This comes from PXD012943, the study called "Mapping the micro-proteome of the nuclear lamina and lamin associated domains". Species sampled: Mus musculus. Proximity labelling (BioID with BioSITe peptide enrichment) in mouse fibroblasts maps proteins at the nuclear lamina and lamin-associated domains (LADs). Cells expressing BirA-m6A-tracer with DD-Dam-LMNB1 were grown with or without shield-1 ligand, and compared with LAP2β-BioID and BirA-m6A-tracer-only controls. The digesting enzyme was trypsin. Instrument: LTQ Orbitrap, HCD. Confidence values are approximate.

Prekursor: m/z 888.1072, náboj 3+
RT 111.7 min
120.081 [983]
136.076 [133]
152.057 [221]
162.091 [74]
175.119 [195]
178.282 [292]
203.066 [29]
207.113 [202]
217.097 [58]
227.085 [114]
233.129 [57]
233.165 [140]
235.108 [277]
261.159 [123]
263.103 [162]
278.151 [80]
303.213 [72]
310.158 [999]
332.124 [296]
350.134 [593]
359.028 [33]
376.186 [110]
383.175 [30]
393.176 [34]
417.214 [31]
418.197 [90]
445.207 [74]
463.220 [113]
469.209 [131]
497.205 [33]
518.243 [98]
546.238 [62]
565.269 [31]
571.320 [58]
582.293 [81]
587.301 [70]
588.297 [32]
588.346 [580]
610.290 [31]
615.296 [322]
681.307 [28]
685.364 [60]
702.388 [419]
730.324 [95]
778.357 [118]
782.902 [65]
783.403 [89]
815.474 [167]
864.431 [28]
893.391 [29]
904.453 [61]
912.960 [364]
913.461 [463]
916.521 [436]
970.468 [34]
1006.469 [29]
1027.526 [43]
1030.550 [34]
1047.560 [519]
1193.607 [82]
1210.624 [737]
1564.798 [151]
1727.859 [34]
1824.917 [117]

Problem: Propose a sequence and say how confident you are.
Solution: FSDFLLDPYK(+226.08)YMTLNPSTKR, 0.90

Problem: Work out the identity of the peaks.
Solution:
| m/z | ion |
|---|---|
| 120.081 | imm F |
| 136.076 | imm Y |
| 175.119 | y1 |
| 203.066 | int. SD |
| 207.113 | a2 |
| 217.097 | b2-H2O |
| 233.165 | int. FL-CO |
| 235.108 | b2 |
| 261.159 | int. FL |
| 263.103 | int. DF |
| 303.213 | y2 |
| 332.124 | b3-H2O |
| 350.134 | b3 |
| 376.186 | int. DFL |
| 463.220 | int. SDFL |
| 469.209 | a4 |
| 497.205 | b4 |
| 518.243 | int. YK(+226.08) |
| 571.320 | y5-NH3 |
| 582.293 | a5 |
| 588.346 | y5 |
| 610.290 | b5 |
| 615.296 | int. PYK(+226.08) |
| 681.307 | int. YK(+226.08)Y |
| 685.364 | y6-NH3 |
| 702.388 | y6 |
| 730.324 | int. DPYK(+226.08) |
| 778.357 | int. PYK(+226.08)Y |
| 782.902 | y11^2 |
| 783.403 | y11^2 13C |
| 815.474 | y7 |
| 864.431 | y12^2 |
| 904.453 | y13-NH3^2 |
| 912.960 | y13^2 |
| 913.461 | y13^2 13C |
| 916.521 | y8 |
| 970.468 | y14^2 |
| 1047.560 | y9 |
| 1193.607 | y10-NH3 |
| 1210.624 | y10 |
| 1564.798 | y11 |
| 1727.859 | y12 |
| 1824.917 | y13 |

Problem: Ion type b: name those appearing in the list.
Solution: b2, b3, b4 and b5.

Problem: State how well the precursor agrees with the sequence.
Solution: Compared with the calculated m/z (888.1063), the error amounts to +1.0 ppm.

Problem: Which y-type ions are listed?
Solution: y1, y2, y5, y6, y7, y8, y9, y10, y11, y12, y13 and y14.

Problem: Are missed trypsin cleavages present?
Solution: 1 (after K19).